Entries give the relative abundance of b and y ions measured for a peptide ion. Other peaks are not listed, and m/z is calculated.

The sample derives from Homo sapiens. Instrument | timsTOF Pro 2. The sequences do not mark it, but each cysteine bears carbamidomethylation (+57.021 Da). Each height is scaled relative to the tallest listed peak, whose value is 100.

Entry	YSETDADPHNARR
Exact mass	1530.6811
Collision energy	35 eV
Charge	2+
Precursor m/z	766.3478
402.257 (I=64) (y3)
667.257 (I=11) (b6)
750.412 (I=100) (y6)
782.284 (I=55) (b7)
1357.577 (I=39) (b12)
$$$$

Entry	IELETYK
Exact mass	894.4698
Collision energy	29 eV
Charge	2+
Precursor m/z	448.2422
243.134 (I=50) (b2)
356.218 (I=50) (b3)
411.224 (I=42) (y3)
540.266 (I=82) (y4)
653.350 (I=70) (y5)
749.372 (I=77) (b6)
782.393 (I=100) (y6)
$$$$

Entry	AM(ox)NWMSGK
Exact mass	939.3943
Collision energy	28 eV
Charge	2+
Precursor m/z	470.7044
291.166 (I=33) (y3)
422.207 (I=66) (y4)
519.202 (I=45) (b4)
608.286 (I=55) (y5)
722.329 (I=100) (y6)
737.275 (I=21) (b6)
869.364 (I=63) (y7)
$$$$

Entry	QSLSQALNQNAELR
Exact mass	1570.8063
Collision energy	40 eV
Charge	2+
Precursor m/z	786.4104
329.182 (I=48) (b3)
416.214 (I=60) (b4)
544.273 (I=53) (b5)
602.326 (I=70) (y5)
728.394 (I=100) (b7)
730.384 (I=65) (y6)
842.437 (I=46) (b8)
844.427 (I=71) (y7)
957.511 (I=44) (y8)
1028.548 (I=47) (y9)
1156.607 (I=29) (y10)
1243.639 (I=45) (y11)
1356.723 (I=47) (y12)
$$$$